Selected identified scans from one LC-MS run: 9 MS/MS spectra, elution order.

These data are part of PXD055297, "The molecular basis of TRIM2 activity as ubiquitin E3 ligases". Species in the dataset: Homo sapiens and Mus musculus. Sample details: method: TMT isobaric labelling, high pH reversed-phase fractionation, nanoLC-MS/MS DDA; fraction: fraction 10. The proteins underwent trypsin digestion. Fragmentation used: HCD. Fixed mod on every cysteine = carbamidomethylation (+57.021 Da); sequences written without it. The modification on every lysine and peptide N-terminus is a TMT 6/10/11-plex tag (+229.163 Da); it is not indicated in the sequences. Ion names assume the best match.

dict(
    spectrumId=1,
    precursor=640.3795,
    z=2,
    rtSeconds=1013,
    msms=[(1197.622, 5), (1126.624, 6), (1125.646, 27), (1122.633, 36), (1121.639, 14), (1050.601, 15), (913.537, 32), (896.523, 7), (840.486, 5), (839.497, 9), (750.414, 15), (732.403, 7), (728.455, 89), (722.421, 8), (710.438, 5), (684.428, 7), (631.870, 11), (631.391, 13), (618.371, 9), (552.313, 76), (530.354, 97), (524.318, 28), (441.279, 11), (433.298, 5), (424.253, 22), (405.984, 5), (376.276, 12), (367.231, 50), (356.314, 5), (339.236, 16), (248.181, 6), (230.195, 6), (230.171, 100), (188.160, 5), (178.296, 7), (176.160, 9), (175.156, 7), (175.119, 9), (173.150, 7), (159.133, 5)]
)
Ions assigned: 230.17: cleaved tag, 530.35: y3, 728.46: y5, 552.31: b3, 367.23: b1, 913.54: y7, 524.32: a3, 424.25: b2, 339.24: a1, 750.41: b5, 376.28: y1, 631.87: precursor-NH3(2+), 722.42: a5, 732.40: b5-H2O, 433.30: y2, 710.44: y5-H2O
Peptide: HGQPTPGK (firm)
Modifications: only the fixed ones | Formula: C51[13C]8H96N14[15N]2O15 | Source protein: WASH complex subunit 2 (Washc2, Q6PGL7) | Position in protein: 424-431 | Protein's organism: Mus musculus

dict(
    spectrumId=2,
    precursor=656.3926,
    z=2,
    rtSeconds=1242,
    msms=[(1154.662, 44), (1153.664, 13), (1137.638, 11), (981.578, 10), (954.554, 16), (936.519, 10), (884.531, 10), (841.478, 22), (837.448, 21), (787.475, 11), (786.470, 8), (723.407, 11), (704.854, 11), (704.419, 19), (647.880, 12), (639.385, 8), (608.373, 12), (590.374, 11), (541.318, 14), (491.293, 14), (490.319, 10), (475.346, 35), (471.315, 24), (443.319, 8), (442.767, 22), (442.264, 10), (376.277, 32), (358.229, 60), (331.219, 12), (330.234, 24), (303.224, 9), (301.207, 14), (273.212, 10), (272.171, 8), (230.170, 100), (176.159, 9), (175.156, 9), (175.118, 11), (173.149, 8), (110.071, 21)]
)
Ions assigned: 230.17: cleaved tag, 358.23: b1, 475.35: y2, 376.28: y1, 330.23: a1, 471.32: b2, 841.48: y5, 837.45: b5, 110.07: H immonium, 704.42: y4, 954.55: y6, 647.88: precursor-NH3(2+), 608.37: b3, 590.37: y3, 936.52: b6, 443.32: a2
Peptide: QIHNDVK (firm)
Modifications: only the fixed ones | Formula: C52[13C]8H100N14[15N]2O16

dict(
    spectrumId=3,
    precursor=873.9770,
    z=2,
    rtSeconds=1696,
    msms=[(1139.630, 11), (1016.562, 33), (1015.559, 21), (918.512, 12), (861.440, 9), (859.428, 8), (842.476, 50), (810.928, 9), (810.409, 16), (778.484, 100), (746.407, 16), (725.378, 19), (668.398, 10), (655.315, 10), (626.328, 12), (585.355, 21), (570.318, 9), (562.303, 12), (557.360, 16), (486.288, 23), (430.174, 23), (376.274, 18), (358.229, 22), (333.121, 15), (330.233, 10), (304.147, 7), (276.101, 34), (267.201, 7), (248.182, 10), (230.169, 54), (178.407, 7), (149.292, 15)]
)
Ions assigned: 230.17: cleaved tag, 486.29: b2, 358.23: b1, 1015.56: y7, 585.36: b3, 376.27: y1, 557.36: a3, 918.51: y6, 330.23: a1
Peptide: QQVM(ox)PPTEQSK (firm)
Modifications: oxidation on M4 | Formula: C69[13C]8H129N17[15N]2O24S | Source protein: E1A-binding protein p400 (Ep400, Q8CHI8) | Position in protein: 506-516 | Protein's organism: Mus musculus

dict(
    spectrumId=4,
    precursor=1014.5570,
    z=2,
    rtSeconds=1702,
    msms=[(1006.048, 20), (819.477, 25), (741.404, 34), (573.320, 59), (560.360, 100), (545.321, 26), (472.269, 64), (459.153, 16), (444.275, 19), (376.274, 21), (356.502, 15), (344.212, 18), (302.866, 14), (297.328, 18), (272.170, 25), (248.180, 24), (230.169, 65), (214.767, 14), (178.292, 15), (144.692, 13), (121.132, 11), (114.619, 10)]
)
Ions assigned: 560.36: y3, 230.17: cleaved tag, 472.27: b2, 573.32: b3, 741.40: b5, 545.32: a3, 819.48: y6, 376.27: y1, 1006.05: precursor-NH3(2+), 444.28: a2, 344.21: b1
Peptide: NQTPAPTAAQTSAPSK (good)
Modifications: only the fixed ones | Formula: C81[13C]8H148N22[15N]2O29 | Source protein: Disco-interacting protein 2 homolog B (Dip2b, Q3UH60) | Position in protein: 68-83 | Protein's organism: Mus musculus

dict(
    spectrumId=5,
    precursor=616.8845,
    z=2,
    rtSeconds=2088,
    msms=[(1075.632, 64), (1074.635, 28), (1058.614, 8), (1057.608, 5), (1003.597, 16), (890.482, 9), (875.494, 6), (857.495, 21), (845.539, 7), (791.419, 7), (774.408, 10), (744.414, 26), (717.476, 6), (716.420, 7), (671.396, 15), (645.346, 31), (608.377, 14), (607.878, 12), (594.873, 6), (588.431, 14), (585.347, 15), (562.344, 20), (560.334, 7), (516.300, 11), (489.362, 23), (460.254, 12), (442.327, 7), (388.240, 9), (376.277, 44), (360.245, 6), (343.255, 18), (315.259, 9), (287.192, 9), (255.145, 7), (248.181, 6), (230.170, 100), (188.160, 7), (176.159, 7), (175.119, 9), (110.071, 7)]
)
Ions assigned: 230.17: cleaved tag, 376.28: y1, 645.35: b4, 744.41: b5, 489.36: y2, 857.50: b6, 608.38: precursor-NH3(2+), 588.43: y3, 607.88: precursor-H2O(2+), 516.30: b3, 287.19: b1, 388.24: b2, 716.42: a5, 845.54: y5, 717.48: y4, 360.25: a2
Peptide: GTQEVLK (firm)
Modifications: only the fixed ones | Formula: C49[13C]8H99N11[15N]2O16

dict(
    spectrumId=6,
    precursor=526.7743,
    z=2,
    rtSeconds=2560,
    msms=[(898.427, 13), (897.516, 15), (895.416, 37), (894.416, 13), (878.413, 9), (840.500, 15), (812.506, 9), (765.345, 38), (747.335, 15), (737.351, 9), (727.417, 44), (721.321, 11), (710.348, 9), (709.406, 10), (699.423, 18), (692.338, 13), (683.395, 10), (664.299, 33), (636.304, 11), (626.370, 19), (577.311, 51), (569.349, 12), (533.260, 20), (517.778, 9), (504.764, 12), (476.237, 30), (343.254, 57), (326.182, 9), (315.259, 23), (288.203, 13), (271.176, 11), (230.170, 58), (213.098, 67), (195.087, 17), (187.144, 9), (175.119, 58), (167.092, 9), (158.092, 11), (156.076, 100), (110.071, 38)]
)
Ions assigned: 175.12: y1, 230.17: cleaved tag, 577.31: y5, 765.35: b5, 664.30: b4, 476.24: b2, 533.26: b3, 747.34: b5-H2O, 288.20: y2, 692.34: y6, 271.18: y2-NH3, 158.09: y1-NH3, 636.30: a4, 737.35: a5
Peptide: MDGMTIR (firm)
Modifications: only the fixed ones | Formula: C40[13C]4H78N11[15N]O13S2 | Source protein: Spliceosome associated factor 3, U4/U6 recycling protein (Sart3, Q9JLI8) | Position in protein: 861-867 | Protein's organism: Mus musculus

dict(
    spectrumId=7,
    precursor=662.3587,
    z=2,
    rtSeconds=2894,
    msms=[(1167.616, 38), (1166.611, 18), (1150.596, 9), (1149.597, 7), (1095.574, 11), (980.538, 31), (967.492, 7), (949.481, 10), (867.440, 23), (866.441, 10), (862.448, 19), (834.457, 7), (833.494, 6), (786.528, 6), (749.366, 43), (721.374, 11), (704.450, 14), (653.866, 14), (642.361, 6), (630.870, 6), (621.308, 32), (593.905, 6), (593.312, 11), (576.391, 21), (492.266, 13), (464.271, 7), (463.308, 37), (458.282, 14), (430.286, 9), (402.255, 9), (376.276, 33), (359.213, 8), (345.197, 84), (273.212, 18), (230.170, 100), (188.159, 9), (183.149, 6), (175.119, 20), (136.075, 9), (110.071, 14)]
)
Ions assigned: 230.17: cleaved tag, 345.20: b1, 175.12: y1, 862.45: b6, 458.28: b2, 949.48: b7, 866.44: y8, 1150.60: b9 isotope, 136.08: Y immonium, 430.29: a2, 834.46: a6, 1149.60: b9, 642.36: b4
Peptide: DIPSYGSLSR (firm)
Modifications: only the fixed ones | Formula: C55[13C]4H95N14[15N]O19 | Source protein: Splicing regulator ARVCF (Arvcf, P98203) | Position in protein: 199-208 | Protein's organism: Mus musculus

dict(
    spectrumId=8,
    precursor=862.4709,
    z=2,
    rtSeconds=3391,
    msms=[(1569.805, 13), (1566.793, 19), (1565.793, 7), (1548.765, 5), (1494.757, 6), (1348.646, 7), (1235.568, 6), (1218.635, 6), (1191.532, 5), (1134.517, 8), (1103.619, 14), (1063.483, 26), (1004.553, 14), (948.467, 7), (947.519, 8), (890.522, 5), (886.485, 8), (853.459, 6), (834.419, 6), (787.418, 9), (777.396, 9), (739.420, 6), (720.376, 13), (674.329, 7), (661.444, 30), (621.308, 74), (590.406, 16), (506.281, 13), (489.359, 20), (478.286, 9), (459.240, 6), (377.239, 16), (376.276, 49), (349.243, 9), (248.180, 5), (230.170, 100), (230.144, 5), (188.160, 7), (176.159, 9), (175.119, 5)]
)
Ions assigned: 230.17: cleaved tag, 621.31: b3, 376.28: y1, 661.44: y4, 1063.48: b8, 489.36: y2, 377.24: b1, 590.41: y3, 1004.55: y8, 1103.62: y9, 506.28: b2, 720.38: b4, 478.29: a2, 349.24: a1, 777.40: b5, 947.52: y7, 1134.52: b9, 948.47: b7, 1348.65: b11, 1235.57: b10, 834.42: b6, 853.46: precursor-H2O(2+), 1218.64: y10, 890.52: y6
Peptide: FEDVGGNDATLK (good)
Modifications: only the fixed ones | Formula: C70[13C]8H124N16[15N]2O25 | Source protein: Nuclear valosin-containing protein-like (Nvl, Q9DBY8) | Position in protein: 263-274 | Protein's organism: Mus musculus
Another precursor seems to contribute: NDSQLVVEAYK (2+), giving 459.24: b2, 674.33: b4, 739.42: y4, 787.42: b5, 886.49: b6

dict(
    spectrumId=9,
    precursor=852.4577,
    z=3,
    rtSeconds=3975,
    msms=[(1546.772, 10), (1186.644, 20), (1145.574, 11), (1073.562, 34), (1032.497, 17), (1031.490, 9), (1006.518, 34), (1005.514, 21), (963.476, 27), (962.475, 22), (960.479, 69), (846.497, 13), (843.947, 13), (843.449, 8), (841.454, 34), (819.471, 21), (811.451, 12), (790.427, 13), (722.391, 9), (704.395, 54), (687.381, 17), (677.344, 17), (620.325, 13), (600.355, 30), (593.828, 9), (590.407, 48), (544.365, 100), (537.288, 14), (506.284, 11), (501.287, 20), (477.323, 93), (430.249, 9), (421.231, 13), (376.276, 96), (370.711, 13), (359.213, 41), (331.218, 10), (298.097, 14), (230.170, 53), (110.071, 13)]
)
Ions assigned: 544.37: y3, 376.28: y1, 960.48: b8, 704.40: y4, 230.17: cleaved tag, 359.21: b1, 1073.56: b9, 841.45: y5, 600.36: b4, 501.29: b3, 1186.64: b10, 687.38: b5, 298.10: internal-HC, 421.23: y5(2+), 110.07: H immonium, 331.22: a1, 430.25: b2
Peptide: EAAVSASDILQESAIHCPAK (firm)
Modifications: only the fixed ones | Formula: C104[13C]8H185N27[15N]2O36S